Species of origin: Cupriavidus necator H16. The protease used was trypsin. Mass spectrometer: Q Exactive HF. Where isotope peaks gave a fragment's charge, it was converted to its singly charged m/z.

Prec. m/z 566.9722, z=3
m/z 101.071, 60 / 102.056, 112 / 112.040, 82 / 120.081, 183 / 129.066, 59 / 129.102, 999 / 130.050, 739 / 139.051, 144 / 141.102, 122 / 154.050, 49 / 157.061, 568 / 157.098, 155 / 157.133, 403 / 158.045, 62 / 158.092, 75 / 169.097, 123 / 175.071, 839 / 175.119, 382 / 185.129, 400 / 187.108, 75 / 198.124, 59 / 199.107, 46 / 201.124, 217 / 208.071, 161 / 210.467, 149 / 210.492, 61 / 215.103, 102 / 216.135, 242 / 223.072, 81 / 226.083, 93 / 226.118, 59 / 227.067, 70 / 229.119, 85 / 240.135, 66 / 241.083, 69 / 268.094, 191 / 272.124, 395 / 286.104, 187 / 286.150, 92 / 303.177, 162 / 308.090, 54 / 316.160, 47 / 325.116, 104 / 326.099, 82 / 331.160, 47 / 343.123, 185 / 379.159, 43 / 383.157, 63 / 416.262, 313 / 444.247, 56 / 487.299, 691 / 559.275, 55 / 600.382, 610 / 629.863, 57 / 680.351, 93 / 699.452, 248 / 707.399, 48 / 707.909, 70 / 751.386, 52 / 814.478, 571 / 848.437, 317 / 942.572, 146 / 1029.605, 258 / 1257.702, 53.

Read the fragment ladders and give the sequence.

The precursor m/z of 566.9722 at charge 3+ translates to a neutral mass of 1697.895 Da.

Stepping through the y ions from the C-terminus, beginning from water plus a proton (19.018):
y1 175.119: +156.101 = R
y2 303.177: +128.058 = Q
y3 416.262: +113.085 = L/I
y4 487.299: +71.037 = A
y5 600.382: +113.083 = L/I
y6 699.452: +99.070 = V
y7 814.478: +115.026 = D
y8 942.572: +128.094 = K
y9 1029.605: +87.033 = S
Spacing between the final y ion and MH+: 669.30 = a gap, left open

Starting from a proton (1.007), the b series reads from the N-terminus:
b1 158.045: +157.038 = D with the terminal +42.01
b2 286.104: +128.059 = Q
b3 343.123: +57.019 = G

Given the precursor mass, the b ion at 343.123 and the y ion at 1029.605 break bonds that are 327.18 apart: a gap, left open

These steps get as far as [+42.0106]-DQG[gap 327.18]SKDVLALQR, leaving the gaps open. I and L are not distinguished.

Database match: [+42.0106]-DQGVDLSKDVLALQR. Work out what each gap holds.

The gap of 327.18 is VDL, calculated 327.179.
The whole peptide comes to 1697.895 Da, against 1697.895 measured.

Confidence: 85%
Fragment annotation:
101.071,immonium Q
129.102,int. GV-CO
130.050,a1
157.098,int. GV
157.133,int. LA-CO
158.045,b1
158.092,y1-NH3
175.119,y1
185.129,int. LA
187.108,int. VD-CO
198.124,int. SK-H2O
201.124,int. LS
215.103,int. VD
216.135,int. SK
229.119,int. DL
268.094,b2-H2O
272.124,int. GVD
286.104,b2
286.150,y2-NH3
303.177,y2
325.116,b3-H2O
326.099,b3-NH3
331.160,int. SKD
343.123,b3
416.262,y3
444.247,int. DLSK
487.299,y4
600.382,y5
699.452,y6
707.399,y13++
814.478,y7
942.572,y8
1029.605,y9